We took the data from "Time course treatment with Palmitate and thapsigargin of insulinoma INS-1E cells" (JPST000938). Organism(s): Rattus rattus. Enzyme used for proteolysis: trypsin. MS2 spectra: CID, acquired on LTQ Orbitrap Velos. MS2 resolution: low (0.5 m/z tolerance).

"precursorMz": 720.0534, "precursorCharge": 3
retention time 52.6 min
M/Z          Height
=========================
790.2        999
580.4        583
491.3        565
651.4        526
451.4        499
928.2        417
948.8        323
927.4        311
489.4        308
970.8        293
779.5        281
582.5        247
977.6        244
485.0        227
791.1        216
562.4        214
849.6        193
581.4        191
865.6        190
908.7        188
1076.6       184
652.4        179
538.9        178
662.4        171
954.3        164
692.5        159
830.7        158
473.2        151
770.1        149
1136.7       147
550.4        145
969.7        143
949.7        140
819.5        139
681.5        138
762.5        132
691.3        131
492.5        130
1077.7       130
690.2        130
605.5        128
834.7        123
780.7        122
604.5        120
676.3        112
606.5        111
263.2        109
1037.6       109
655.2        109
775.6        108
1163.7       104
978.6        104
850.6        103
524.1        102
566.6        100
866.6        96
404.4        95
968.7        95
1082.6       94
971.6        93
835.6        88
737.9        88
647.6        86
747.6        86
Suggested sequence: [iTRAQ8plex]-SVPELM[Oxidation]VSSEQAEK[iTRAQ8plex] (confidence 90%) / [iTRAQ8plex]-SVP[Oxidation]ELMVSSEQAEK[iTRAQ8plex] (confidence 5%)
Same sequence; the site is what is uncertain.
Mods: an iTRAQ 8-plex tag on the N-terminus, oxidation on M6 and an iTRAQ 8-plex tag on K14
Formula: C78[13C]14H156N22[15N]2O32S
Precursor error: -3.0 ppm
Explained intensity: 52%
Bonds covered: 10 of 13
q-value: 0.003
Source protein: RNA polymerase II subunit A C-terminal domain phosphatase (Ctdp1, A0A0G2K0J7)
Termini: one end was not made by the enzyme
Order taken from the database: S1-V2, P3-L5
Identified fragments (top candidate): 451.4 (y1), 489.4 (b6++), 491.3 (b2), 492.5 (b2 13C), 538.9 (b7++), 562.4 (y2-H2O), 580.4 (y2), 581.4 (y2 13C), 582.5 (b8++ or y8-H2O++), 651.4 (y3), 652.4 (y3 13C), 681.5 (b10-H2O++), 779.5 (y4), 780.7 (y4 13C), 790.2 (b12++), 830.7 (b5), 834.7 (y12++), 908.7 (y5), 977.6 (b6), 978.6 (b6 13C), 1076.6 (b7), 1077.7 (b7 13C), 1082.6 (y7), 1163.7 (b8)